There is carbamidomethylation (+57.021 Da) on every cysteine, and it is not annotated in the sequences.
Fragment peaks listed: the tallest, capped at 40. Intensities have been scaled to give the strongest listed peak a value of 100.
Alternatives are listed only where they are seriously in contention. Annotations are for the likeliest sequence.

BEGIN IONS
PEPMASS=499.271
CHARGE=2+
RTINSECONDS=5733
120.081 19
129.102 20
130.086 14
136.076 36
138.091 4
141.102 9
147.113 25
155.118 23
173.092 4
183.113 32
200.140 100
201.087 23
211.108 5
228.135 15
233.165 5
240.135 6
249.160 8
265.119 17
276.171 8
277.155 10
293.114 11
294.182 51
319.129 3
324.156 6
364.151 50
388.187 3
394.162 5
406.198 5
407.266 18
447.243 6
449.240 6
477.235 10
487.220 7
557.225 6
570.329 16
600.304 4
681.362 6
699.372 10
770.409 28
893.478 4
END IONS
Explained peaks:
y1 +K 147.113
y2 +F 294.182
y3 +L 407.266
y4 +Y 570.329
y5 +E 699.372
y6 +A 770.409
b2 +NL 228.135
y1-H2O 129.102
y1-NH3 130.086
y2-H2O 276.171
y2-NH3 277.155
y5-H2O 681.362
b2-NH3 211.108
a2 200.140
int(AE-CO) 173.092
int(AE) 201.087
int(EY-CO) 265.119
int(EY) 293.114
int(AEY) 364.151
int(EYL-H2O) 388.187
int(EYL) 406.198
int(LAEY) 477.235
F immonium 120.081
Y immonium 136.076
Possible sequences: {"NLAEYLFK": 0.99}
Mods: none
Formula: C48H72N10O13
Calculated mass: 996.5280 Da
Intensity explained: 79%
Bonds covered: 6 of 7
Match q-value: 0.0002
Measured neutral mass: 996.527 Da
Residues whose order the peaks leave open: N1-L2

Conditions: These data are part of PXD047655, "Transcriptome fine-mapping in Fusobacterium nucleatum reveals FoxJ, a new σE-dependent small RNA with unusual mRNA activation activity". Source organism: Fusobacterium nucleatum subsp. nucleatum ATCC 23726. Conditions of this sample: strain: ATCC 23726; material: cells; genome: NZ_CP028109.1. Proteins were digested with trypsin. Run on Orbitrap Fusion, fragmented with HCD.